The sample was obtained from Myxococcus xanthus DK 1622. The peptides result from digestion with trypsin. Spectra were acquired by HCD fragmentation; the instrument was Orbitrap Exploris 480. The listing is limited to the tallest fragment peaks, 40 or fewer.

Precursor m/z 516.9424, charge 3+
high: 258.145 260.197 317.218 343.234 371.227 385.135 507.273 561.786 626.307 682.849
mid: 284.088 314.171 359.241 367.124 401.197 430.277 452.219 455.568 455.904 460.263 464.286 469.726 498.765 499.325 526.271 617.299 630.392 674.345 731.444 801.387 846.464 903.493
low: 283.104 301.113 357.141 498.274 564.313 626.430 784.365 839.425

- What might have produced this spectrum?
  ALLEAIHPEDRER (firm)

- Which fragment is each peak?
  - 682.85: y11^2
- 626.31: y10^2
- 561.79: y9^2
- 469.73: y7^2
- 617.30: y10-18^2
- 526.27: y8^2
- 401.20: y6^2
- 460.26: y3
- 801.39: y6
- 455.90: y11^3 13C
- 674.35: y11-17^2
- 314.17: int. LEA
- 455.57: y11^3
- 784.37: y6-17
Probably co-isolated: QGDTLSAIAR (2+, m/z 516.28): b3 301.11, y3 359.24, y4 430.28, y6 630.39, y7 731.44, y8 846.46, y9 903.49